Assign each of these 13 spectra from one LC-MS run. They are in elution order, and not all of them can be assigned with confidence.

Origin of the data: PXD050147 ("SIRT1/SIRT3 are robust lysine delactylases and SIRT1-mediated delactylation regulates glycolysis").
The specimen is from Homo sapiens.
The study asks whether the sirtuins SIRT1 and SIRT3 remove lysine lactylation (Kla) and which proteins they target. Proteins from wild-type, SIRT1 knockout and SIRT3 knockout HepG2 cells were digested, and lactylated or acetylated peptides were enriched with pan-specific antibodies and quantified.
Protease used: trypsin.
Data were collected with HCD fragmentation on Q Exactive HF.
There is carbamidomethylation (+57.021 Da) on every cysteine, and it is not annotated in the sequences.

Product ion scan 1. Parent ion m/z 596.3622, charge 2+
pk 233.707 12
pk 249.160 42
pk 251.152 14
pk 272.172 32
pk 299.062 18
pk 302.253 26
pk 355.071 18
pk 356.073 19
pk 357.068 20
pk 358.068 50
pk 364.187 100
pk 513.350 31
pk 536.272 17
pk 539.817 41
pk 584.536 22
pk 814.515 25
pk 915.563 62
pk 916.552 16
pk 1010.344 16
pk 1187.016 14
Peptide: IYTTK[Lactyl]IKPR [good]
Modifications: lactylation on K5
Cleavages seen: 5 of 8
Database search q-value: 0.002
Peak annotations:
249.160: a2+
272.172: y2+
513.350: y4+
539.817: y8++
814.515: y6+
915.563: y7+

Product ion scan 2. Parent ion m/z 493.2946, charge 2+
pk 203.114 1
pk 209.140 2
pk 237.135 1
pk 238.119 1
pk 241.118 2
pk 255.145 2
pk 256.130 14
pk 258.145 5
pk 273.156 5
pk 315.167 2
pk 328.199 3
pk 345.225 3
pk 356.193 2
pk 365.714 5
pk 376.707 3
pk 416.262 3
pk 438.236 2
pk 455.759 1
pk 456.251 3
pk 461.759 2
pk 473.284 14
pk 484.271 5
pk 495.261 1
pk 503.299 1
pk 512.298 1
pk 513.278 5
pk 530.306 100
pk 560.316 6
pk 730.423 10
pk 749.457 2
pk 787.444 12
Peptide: none found

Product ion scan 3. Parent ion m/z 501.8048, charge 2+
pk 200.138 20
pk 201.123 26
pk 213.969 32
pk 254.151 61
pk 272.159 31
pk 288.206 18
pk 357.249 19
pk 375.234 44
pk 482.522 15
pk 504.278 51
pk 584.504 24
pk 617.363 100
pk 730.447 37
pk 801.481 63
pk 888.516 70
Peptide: ISAIIEK[Lactyl]R at M+1 [good]
Modifications: lactylation on K7
Cleavages seen: 6 of 7
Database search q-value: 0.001
Peak annotations:
201.123: b2+
254.151: b3-H2O+
272.159: b3+
375.234: y2+
504.278: y3+
617.363: y4+
730.447: y5+
801.481: y6+
888.516: y7+

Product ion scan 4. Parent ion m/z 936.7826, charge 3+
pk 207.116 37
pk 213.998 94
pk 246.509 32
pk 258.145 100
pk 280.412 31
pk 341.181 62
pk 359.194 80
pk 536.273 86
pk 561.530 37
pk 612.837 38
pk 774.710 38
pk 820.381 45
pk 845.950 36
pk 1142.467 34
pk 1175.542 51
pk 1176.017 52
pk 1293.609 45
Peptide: GK[Lactyl]TVGFGTNNSEHITYLEHNPYEK at M+1 [tentative]
Peak annotations:
258.145: b2+
341.181: b3-H2O+
359.194: b3+
536.273: y4+
1175.542: y20++
1293.609: y10+

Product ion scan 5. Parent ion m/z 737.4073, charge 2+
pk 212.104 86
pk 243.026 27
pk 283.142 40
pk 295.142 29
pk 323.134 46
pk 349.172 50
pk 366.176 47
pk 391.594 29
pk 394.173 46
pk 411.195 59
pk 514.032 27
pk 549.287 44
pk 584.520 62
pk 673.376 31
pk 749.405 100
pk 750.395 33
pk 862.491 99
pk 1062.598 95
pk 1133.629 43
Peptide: AGPNASIISLK[Lactyl]SDK at M+1 [tentative]
Peak annotations:
212.104: internal PN
283.142: internal PNA
323.134: b4-NH3+
349.172: y3+
394.173: b5-NH3+
411.195: b5+
549.287: y4+
749.405: y6+
862.491: y7+
1062.598: y9+
1133.629: y10+

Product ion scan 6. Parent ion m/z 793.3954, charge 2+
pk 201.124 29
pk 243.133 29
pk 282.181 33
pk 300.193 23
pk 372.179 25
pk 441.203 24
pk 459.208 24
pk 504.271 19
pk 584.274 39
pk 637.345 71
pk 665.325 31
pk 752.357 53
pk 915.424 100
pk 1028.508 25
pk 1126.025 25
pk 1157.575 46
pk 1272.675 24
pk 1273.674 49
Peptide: VSLEEIYSGCTK[Lactyl]K [speculative]
Peak annotations:
282.181: b3-H2O+
300.193: b3+
372.179: internal LEE
459.208: internal SLEE
665.325: y5+
752.357: y6+
915.424: y7+
1028.508: y8+

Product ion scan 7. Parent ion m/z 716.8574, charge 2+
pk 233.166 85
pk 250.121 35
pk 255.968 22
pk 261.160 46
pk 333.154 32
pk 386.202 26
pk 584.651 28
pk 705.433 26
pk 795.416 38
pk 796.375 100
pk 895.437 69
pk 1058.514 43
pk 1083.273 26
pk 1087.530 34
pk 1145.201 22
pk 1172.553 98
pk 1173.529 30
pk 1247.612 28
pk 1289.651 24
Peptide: FINYVK[Lactyl]NCFR [tentative]
Peak annotations:
233.166: a2+
261.160: b2+
796.375: y5+
895.437: y6+
1058.514: y7+
1172.553: y8+

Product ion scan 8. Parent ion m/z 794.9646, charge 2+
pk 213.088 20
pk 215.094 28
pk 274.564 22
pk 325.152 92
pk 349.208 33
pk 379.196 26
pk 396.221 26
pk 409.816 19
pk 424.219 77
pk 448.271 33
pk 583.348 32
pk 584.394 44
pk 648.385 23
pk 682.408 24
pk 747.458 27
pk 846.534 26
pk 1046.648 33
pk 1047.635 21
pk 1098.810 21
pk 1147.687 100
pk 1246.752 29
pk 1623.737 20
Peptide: SGPTVTK[Lactyl]VVTVVTTK [fair]
Peak annotations:
325.152: b4-H2O+
349.208: y3+
424.219: b5-H2O+
448.271: y4+
648.385: y6+
747.458: y7+
846.534: y8+
1046.648: y9+
1147.687: y10+
1246.752: y11+

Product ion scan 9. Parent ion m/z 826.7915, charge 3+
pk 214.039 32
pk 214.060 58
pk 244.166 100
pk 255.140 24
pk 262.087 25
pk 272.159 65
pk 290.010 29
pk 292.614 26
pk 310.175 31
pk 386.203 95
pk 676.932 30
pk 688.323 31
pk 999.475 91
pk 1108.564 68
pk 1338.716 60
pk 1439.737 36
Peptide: K[Lactyl]ANLQQAIVTPLKPVDNTYYK at M+2 [tentative]
Peak annotations:
244.166: a2+
272.159: b2+
310.175: y2+
386.203: b3+
688.323: y5+
999.475: y8+

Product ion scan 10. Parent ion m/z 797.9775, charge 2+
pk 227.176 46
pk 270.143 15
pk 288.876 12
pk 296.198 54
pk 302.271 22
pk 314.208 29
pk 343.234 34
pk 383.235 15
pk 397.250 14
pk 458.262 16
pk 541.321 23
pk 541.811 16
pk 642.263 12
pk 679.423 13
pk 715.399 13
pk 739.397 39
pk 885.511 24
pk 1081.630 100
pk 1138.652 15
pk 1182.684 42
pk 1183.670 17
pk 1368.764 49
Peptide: IISVTPVK[Lactyl]NIDPVK [fair]
Peak annotations:
227.176: b2+
296.198: b3-H2O+
314.208: b3+
343.234: y3+
458.262: y4+
541.321: y9++
739.397: internal PVK[Lactyl]NID
885.511: y7+
1081.630: y9+
1182.684: y10+
1368.764: y12+

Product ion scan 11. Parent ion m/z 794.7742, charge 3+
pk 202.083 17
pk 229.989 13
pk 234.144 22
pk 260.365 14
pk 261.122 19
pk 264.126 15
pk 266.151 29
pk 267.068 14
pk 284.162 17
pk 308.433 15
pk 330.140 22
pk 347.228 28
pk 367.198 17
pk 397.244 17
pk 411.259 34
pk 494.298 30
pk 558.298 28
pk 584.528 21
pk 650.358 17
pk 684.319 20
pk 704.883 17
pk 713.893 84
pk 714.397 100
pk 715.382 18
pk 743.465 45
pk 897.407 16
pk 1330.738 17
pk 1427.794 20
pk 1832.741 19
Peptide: NSQPIK[Lactyl]TLPPATSTEPSVILSK at M+2 [tentative]
Peak annotations:
202.083: b2+
234.144: y2+
266.151: internal PPA
284.162: internal PSV
330.140: b3+
347.228: y3+
367.198: internal PPAT
397.244: internal PSVI
411.259: internal PIK[Lactyl]
704.883: y14-H2O++
713.893: y14++
714.397: y14++ isotope
743.465: y7+

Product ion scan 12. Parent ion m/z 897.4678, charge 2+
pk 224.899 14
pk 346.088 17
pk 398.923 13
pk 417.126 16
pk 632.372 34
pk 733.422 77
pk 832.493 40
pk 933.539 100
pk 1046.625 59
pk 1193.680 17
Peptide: ALADDDFLTVTGK[Lactyl]TVR [tentative]
Peak annotations:
346.088: internal DDD
417.126: internal ADDD
632.372: y5+
733.422: y6+
832.493: y7+
933.539: y8+
1046.625: y9+
1193.680: y10+

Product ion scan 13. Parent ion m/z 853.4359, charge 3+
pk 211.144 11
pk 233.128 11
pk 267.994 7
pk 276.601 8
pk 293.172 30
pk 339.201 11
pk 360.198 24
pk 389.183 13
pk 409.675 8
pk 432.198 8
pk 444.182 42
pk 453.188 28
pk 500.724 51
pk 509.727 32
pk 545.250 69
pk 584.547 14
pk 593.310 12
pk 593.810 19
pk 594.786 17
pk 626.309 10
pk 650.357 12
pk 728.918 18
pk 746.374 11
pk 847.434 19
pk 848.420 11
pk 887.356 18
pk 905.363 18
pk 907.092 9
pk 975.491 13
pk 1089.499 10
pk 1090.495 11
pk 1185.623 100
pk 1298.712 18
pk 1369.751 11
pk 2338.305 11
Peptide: M[Oxidation]PSESAAQSLAVALPLQTK[Lactyl]ADANR at M+1 [tentative]
Peak annotations:
339.201: internal PLQ
360.198: y3+
593.310: y10++
593.810: y10++ isotope
746.374: y6+
847.434: y7+
887.356: b9-H2O+
905.363: b9+
975.491: y8+
1089.499: b11+
1090.495: b11+ isotope
1185.623: y10+
1298.712: y11+
1369.751: y12+